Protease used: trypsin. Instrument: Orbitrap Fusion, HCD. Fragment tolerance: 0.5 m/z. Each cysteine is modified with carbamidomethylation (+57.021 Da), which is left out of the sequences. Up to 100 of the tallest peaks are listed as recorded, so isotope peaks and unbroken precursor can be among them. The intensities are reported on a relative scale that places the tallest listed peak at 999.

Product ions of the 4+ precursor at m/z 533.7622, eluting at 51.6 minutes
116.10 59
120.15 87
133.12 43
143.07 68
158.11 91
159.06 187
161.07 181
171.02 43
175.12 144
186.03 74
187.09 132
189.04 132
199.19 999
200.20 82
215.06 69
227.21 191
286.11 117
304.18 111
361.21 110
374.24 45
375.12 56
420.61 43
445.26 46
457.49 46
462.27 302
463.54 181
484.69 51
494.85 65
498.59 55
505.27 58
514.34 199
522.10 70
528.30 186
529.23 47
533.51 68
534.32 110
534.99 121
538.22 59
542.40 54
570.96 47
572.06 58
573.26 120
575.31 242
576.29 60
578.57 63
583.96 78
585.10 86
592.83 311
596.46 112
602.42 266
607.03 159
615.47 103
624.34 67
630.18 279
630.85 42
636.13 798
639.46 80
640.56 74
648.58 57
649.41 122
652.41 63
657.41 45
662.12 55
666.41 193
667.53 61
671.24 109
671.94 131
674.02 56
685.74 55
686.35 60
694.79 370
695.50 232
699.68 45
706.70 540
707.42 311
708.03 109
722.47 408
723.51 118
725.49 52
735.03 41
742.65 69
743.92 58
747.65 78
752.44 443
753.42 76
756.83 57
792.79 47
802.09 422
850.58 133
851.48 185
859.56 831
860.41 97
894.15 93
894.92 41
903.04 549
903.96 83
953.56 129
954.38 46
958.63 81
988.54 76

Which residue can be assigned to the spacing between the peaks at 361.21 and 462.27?
The gap equals 101.06 and corresponds to threonine (T), which has a residue mass of 101.05.

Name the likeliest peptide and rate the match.
LITSDVDERDHEFLTGER
Certainty: very strong

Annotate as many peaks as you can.
120.15 → imm. F
158.11 → y_1-NH3
175.12 → y_1
199.19 → a_2
227.21 → b_2
304.18 → y_2
361.21 → y_3
445.26 → y_4-NH3
462.27 → y_4
573.26 → b_10(2+) or y_14(3+)
575.31 → y_5
576.29 → y_5 isotope
602.42 → y_15(3+)
636.13 → y_16(3+)
694.79 → y_11(2+)
722.47 → y_6
723.51 → y_6 isotope
752.44 → y_12(2+)
802.09 → y_13(2+)
850.58 → y_14-H2O(2+)
851.48 → y_7
859.56 → y_14(2+)
903.04 → y_15(2+)
953.56 → y_16(2+)
988.54 → y_8

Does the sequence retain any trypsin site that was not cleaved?
Cleavage was missed after R9, for a total of 1.